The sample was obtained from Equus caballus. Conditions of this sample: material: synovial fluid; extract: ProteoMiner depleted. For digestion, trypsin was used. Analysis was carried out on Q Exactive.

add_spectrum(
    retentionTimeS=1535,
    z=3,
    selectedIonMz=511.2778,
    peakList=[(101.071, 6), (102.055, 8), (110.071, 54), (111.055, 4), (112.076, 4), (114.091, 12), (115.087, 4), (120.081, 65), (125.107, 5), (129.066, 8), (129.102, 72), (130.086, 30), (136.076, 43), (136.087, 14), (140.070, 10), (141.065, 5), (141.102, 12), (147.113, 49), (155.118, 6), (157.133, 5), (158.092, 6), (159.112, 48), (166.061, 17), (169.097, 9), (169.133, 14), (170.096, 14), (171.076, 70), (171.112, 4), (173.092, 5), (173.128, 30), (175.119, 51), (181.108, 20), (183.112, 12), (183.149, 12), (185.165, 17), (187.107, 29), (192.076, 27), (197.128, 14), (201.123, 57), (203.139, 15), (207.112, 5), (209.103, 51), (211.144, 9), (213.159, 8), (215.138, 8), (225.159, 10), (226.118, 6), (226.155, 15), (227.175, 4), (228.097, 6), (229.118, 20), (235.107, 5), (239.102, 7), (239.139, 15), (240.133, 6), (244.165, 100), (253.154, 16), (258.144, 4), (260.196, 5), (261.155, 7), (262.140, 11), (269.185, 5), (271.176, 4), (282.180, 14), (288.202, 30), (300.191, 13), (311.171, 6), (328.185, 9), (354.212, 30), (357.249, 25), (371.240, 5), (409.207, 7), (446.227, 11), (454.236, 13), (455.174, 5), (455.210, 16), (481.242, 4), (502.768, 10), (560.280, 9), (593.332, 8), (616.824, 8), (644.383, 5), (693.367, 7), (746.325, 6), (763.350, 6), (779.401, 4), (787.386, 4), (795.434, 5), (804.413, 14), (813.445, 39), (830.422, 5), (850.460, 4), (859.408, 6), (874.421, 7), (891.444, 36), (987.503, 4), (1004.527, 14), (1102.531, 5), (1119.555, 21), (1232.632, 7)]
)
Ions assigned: 147.113 [y1 +K], 261.155 [y2 +N], 644.383 [y5 +NRL], 804.413 [y6 +C[+57.0215]], 891.444 [y7 +S], 446.227 [y7(2+)], 1004.527 [y8 +L], 502.768 [y8(2+)], 1119.555 [y9 +D], 560.280 [y9(2+)], 1232.632 [y10 +L], 616.824 [y10(2+)], 201.123 [b2 +LS], 300.191 [b3 +V], 693.367 [b12(2+)], 129.102 [y1-H2O], 130.086 [y1-NH3], 787.386 [y6-NH3], 874.421 [y7-NH3], 987.503 [y8-NH3], 1102.531 [y9-NH3], 183.112 [b2-H2O], 282.180 [b3-H2O], 173.128 [a2], 328.185 [int VLD]
Plausible peptides:
#1 LSVLDLSC[+57.0215]NRLNK	0.99
Modifications: carbamidomethylation on C8; Formula: C64H114N20O21S; Precursor mass error: -4.7 ppm; Bond coverage: 9 of 12; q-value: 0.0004; Organism: Equus caballus; Residues the ladder does not order: L1-S2, N9-L11